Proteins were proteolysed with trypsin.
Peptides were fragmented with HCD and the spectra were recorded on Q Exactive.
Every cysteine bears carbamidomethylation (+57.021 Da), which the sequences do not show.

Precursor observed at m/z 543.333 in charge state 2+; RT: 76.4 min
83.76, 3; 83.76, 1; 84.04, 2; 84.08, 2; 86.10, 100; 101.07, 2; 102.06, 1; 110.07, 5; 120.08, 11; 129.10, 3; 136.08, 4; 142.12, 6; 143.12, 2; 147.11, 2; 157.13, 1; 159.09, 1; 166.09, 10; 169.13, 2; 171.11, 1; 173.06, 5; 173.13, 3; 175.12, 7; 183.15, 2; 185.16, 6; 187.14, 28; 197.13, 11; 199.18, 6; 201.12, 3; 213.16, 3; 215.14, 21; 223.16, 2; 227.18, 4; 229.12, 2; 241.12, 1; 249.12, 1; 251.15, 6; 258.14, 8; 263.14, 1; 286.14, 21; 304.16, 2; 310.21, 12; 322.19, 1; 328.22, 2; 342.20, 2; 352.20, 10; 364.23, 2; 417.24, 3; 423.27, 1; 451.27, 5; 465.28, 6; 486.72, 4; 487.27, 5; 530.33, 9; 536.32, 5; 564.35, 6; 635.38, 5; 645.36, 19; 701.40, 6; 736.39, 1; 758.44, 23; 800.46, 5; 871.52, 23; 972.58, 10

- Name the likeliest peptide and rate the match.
  - ITILDLIER, 0.99

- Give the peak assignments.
  L/I immonium 86.10
a2 187.14
y6 758.44
y7 871.52
b2 215.14
y5 645.36
b3-18 310.21
b2-18 197.13
y8 972.58
y4 530.33
y1 175.12
int(IL-28) 199.18
int(IL) 227.18
y3 417.24
int(LD-28) 201.12
y2 304.16
E-18 immonium 84.04
int(LD) 229.12
b3 328.22
int(ILD) 342.20
E immonium 102.06

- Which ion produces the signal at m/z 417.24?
  Identity of m/z 417.24: y3 - the last 3 residues (IER), charge 1+.

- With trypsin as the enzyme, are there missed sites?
  Zero missed sites.